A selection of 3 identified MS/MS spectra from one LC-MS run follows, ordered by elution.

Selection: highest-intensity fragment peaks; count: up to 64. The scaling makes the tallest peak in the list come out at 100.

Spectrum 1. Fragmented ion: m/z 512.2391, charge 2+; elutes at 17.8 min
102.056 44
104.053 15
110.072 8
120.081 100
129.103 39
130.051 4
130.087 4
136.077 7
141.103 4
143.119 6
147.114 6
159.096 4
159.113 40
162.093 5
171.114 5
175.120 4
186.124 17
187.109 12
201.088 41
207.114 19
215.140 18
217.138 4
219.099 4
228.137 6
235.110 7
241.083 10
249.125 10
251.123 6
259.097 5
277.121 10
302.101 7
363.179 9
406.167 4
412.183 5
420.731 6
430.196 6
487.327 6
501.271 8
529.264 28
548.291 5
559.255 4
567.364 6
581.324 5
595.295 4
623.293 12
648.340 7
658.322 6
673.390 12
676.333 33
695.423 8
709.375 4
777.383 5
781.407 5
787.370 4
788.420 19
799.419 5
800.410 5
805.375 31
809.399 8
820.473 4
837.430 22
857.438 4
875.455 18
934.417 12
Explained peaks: y2 +EA at 219.10, b2 +KG at 186.12, b4 +DE at 430.20, b5 +V at 529.26, b6 +F at 676.33, b7 +E at 805.38, b8 +E at 934.42, y2-H2O at 201.09, b4-H2O at 412.18, b6-H2O at 658.32, b7-H2O at 787.37, a5 at 501.27, a6 at 648.34, a7 at 777.38, internal GDE at 302.10, Imm-E at 102.06, Imm-F at 120.08
Proposed peptides:
#1 KGDEVFEEA (firm)
Mass error: +7.8 ppm | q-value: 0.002 | Observed mass: 1022.464 Da | Cleavage: one end was not made by the enzyme

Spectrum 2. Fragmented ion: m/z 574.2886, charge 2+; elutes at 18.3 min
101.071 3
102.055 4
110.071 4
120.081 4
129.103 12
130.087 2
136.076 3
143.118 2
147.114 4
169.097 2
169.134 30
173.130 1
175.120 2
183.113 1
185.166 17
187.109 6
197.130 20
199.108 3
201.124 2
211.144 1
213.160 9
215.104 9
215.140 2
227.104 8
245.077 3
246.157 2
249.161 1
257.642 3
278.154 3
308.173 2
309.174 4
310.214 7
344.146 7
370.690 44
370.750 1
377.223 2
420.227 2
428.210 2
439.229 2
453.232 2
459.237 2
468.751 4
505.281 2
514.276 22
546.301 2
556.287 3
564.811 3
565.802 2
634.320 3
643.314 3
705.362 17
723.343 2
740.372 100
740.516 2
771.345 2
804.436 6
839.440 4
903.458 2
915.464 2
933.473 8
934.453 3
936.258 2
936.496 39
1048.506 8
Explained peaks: y1 +K at 147.11, y2 +M at 278.15, y3 +V at 377.22, y4 +Q at 505.28, y5 +E at 634.32, y6 +A at 705.36, y7 +V at 804.44, y8 +E at 933.47, y9 +D at 1048.51, b2 +VD at 215.10, b3 +E at 344.15, y1-H2O at 129.10, y1-NH3 at 130.09, y8-H2O at 915.46, a2 at 187.11, Imm-Q at 101.07, Imm-E at 102.06
Proposed peptides:
#1 VDEVAEQVMK (firm)
Mass error: +3.1 ppm | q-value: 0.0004 | Observed mass: 1146.563 Da | Cleavage: one end was not made by the enzyme

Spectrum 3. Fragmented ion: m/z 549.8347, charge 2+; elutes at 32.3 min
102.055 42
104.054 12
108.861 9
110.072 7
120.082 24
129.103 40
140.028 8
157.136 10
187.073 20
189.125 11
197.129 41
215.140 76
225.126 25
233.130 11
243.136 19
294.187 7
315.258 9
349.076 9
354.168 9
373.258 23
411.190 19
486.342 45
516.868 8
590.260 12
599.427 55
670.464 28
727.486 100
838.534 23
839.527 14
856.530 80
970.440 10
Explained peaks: y3 +RVV at 373.26, y4 +I at 486.34, y5 +L at 599.43, y6 +A at 670.46, y7 +G at 727.49, y8 +E at 856.53, b2 +EL at 243.14, b2-H2O at 225.13, b3-H2O at 354.17, b4-H2O at 411.19, a1 at 102.06, a2 at 215.14, internal EG at 187.07
Proposed peptides:
#1 ELEGALIRVV (firm)
Mass error: +9.4 ppm | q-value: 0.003 | Observed mass: 1097.655 Da | Cleavage: one end was not made by the enzyme

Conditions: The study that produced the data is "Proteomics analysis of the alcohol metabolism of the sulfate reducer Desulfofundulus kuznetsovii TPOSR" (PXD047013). The sample originates from Desulfofundulus sp. TPOSR. Recorded for this sample: strain: TPOSR (DSM 110707); genome: GCF_011393055.1; material: cells; time: mid-exponential phase. Enzyme used for proteolysis: trypsin. Spectra from Orbitrap Exploris 480, fragmentation method HCD.